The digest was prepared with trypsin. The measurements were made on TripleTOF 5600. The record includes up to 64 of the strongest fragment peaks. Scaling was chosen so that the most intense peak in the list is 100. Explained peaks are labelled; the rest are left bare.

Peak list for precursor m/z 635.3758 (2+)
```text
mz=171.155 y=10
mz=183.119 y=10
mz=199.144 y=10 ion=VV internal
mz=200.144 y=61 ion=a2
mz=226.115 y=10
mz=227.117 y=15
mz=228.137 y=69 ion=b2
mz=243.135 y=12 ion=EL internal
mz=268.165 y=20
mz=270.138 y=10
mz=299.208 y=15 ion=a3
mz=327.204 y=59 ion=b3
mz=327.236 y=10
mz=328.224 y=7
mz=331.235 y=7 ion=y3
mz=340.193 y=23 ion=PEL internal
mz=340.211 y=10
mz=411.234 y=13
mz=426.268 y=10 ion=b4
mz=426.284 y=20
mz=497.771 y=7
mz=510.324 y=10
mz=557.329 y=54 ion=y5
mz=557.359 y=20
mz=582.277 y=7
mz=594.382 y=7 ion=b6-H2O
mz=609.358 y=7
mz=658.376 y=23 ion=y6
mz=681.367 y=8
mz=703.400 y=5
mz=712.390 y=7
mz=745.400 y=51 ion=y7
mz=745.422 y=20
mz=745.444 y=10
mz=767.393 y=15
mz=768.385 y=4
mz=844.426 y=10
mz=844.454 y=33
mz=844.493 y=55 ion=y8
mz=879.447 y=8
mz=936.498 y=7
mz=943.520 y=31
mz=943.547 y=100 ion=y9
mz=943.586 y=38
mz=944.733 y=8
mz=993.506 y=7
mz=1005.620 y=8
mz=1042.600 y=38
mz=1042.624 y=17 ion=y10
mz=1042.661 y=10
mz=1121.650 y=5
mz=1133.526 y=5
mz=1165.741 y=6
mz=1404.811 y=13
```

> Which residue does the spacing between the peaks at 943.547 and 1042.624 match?
A difference of 99.077 is observed; it matches valine (V), residue mass 99.068.

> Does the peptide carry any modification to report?
No.

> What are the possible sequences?
NLVVVSTPELAK
Assignment confidence: 0.99
Other contenders: none in contention